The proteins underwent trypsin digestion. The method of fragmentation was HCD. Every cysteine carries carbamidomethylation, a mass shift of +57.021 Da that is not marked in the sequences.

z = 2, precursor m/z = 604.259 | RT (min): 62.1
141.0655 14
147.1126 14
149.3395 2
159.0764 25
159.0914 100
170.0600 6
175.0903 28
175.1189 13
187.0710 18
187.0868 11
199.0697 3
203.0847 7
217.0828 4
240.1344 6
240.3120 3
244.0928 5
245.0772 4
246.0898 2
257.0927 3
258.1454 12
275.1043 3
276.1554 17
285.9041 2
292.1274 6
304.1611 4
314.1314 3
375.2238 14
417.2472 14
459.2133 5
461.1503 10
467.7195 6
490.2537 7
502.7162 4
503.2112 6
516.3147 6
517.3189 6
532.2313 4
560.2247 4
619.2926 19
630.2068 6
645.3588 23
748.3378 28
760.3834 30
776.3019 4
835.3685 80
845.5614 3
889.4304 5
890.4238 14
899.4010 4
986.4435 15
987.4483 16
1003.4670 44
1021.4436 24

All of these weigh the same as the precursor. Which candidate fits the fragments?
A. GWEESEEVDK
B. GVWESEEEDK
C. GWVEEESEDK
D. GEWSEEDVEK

Answer: D
Matched b and y ions stand at 4 for A, 1 for B, 1 for C and 9 for D.

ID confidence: 0.99
Peak annotations: {"159.0914": "imm(W)", "835.3685": "y(7)", "748.3378": "y(6)", "159.0764": "a(2)", "1021.4436": "y(8)", "619.2926": "y(5)", "187.0710": "b(2)", "276.1554": "y(2)", "375.2238": "y(3)", "147.1126": "y(1)", "258.1454": "y(2)-H2O", "461.1503": "internal SEED", "490.2537": "y(4)", "217.0828": "internal SE", "502.7162": "y(8)-NH3(2+)", "245.0772": "internal ED", "199.0697": "internal SE-H2O"}
Probable second peptide in the scan: AMNEDEVIER, charge 2, m/z 603.28; its peaks: y(1) 175.1189, b(2) 203.0847, y(2) 304.1611, y(3) 417.2472, y(4) 516.3147, y(5) 645.3588, y(6) 760.3834, y(7) 889.4304, y(8) 1003.4670